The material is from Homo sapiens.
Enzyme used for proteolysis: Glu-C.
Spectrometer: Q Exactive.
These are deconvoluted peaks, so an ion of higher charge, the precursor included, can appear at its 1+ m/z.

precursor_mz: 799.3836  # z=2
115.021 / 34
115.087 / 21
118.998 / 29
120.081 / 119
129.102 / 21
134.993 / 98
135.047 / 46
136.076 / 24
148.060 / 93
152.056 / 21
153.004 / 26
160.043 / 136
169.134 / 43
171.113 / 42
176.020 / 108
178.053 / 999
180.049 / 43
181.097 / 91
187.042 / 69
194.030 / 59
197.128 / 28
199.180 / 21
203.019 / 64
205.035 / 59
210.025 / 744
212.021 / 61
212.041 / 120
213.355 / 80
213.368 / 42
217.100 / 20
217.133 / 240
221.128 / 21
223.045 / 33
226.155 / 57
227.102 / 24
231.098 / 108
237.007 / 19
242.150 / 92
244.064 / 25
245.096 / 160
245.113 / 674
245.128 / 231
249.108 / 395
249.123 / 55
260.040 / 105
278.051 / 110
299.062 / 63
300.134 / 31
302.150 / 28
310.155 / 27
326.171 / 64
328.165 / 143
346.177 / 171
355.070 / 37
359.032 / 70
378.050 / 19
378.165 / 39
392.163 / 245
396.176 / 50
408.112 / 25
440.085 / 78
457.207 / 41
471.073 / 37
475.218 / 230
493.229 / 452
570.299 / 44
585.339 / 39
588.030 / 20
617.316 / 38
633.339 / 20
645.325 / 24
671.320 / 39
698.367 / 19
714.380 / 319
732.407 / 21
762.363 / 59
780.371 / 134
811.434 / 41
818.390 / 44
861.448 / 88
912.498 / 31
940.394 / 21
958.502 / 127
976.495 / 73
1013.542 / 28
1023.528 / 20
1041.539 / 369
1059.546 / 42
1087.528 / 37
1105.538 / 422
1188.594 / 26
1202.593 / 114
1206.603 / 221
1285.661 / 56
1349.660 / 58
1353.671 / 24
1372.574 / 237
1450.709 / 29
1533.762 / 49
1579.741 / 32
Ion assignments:
- imm F, 120.08
- imm Y, 136.08
- y1, 148.06
- b2-CH4SO, 181.10
- a2, 217.10
- y2-H2O, 231.10
- b2, 245.10
- y2, 249.11
- internal PVE, 326.17
- b3-CH4SO, 328.17
- internal PFT, 346.18
- y3-H2O, 378.17
- b3, 392.16
- y3, 396.18
- y4-H2O, 475.22
- y4, 493.23
- internal PKYPV, 585.34
- b5, 617.32
- internal PFPKY, 633.34
- internal PKYPVE, 714.38
- b6-H2O, 762.36
- b6, 780.37
- y7, 818.39
- b8-CH4SO, 912.50
- b8, 976.50
- b9-CH4SO, 1041.54
- b9-H2O, 1087.53
- b9, 1105.54
- y10-H2O, 1188.59
- b10, 1202.59
- y10, 1206.60
- b11-CH4SO, 1285.66
- b11, 1349.66
- y11, 1353.67
- b12, 1450.71
ID: M(ox)PFPKYPVEPFTE
Confidence in the match: 0.99
Competing matches: none
PTMs: oxidation on M1
Molecular formula: C77H108N14O21S
Monoisotopic mass: 1596.7534 Da
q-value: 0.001
From protein: Beta-casein (CSN2, P02666)
Stretches of unproven order: M1-P2, P4-K5, P7-V8